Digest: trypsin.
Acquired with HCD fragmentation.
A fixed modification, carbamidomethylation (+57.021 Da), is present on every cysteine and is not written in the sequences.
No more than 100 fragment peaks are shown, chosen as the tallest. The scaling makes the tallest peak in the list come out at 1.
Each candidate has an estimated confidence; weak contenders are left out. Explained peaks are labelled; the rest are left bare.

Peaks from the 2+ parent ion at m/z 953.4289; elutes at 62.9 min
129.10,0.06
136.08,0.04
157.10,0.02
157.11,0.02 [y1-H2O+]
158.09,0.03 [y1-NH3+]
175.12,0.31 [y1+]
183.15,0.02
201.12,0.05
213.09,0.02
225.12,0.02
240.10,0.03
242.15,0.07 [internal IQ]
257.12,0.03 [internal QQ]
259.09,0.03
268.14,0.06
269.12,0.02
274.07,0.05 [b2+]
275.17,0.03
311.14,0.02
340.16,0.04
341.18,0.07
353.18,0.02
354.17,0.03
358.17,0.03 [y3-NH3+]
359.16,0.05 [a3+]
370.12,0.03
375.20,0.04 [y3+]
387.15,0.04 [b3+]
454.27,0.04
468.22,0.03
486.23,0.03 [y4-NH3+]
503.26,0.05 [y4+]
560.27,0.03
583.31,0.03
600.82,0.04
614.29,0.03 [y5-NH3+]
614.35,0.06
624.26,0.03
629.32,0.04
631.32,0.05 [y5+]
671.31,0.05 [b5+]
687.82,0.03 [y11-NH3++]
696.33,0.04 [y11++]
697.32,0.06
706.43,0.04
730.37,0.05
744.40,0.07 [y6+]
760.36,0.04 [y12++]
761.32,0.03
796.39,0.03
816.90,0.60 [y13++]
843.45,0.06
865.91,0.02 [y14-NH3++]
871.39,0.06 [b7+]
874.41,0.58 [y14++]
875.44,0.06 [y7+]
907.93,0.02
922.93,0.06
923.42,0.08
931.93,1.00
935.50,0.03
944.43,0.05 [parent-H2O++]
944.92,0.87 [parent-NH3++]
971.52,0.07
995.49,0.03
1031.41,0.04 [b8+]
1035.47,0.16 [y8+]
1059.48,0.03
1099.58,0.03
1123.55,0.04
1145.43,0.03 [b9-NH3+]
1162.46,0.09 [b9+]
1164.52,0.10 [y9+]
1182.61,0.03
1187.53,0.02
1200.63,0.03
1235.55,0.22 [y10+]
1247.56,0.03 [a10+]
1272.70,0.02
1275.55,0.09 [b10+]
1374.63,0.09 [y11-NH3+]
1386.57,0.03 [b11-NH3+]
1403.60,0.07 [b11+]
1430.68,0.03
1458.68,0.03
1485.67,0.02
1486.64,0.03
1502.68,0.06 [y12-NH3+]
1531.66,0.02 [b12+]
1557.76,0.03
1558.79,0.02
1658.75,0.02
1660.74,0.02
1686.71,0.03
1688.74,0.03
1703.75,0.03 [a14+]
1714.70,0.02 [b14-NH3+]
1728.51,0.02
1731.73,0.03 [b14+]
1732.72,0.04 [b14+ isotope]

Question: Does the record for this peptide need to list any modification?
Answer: Yes, the following: carbamylation on the N-terminus.

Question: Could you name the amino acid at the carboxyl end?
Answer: That is arginine (R).

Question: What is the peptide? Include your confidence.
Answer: [Carbamyl]-DDIQRAECMLQQAER, probability 99%

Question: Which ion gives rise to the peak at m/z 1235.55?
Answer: The peak at m/z 1235.55 is the ion y10+, which here means the last 10 residues (AECMLQQAER), charge 1+.

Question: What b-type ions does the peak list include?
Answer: b2, b3, b5, b7, b8, b9, b10, b11, b12 and b14.

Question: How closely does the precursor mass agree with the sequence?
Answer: The calculated m/z equals 953.4307; accordingly, the error equals -1.9 ppm.

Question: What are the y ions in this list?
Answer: y1, y3, y4, y5, y6, y7, y8, y9, y10, y11, y12, y13 and y14.